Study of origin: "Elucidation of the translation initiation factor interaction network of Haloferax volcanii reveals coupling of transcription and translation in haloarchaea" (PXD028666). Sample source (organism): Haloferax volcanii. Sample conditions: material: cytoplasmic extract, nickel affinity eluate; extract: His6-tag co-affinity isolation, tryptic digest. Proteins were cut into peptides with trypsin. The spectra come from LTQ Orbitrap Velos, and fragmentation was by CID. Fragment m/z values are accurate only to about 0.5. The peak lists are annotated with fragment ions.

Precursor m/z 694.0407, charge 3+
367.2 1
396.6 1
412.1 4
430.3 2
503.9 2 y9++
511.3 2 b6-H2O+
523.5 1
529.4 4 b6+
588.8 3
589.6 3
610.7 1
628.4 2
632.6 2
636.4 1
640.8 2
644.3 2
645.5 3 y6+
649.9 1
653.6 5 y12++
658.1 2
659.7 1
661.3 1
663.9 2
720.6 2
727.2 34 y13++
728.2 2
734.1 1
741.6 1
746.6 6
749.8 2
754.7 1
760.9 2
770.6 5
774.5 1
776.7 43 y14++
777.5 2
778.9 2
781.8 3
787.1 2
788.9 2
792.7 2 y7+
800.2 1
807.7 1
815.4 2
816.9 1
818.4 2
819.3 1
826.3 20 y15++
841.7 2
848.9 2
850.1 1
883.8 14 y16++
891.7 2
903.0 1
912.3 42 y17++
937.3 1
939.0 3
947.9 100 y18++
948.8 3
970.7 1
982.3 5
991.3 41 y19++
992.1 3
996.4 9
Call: VSAGDVVFEVADVFGTLKAR (prob. 99%)
Chemical formula: C94H150N24O29
Error: +0.1 ppm
Share of listed intensity explained: 74%
Protein match: Succinylglutamate desuccinylase/aspartoacylase family protein (JK351_07205, A0A8T5CKY7)
Position in protein: 265-284
Observed mass: 2079.100 Da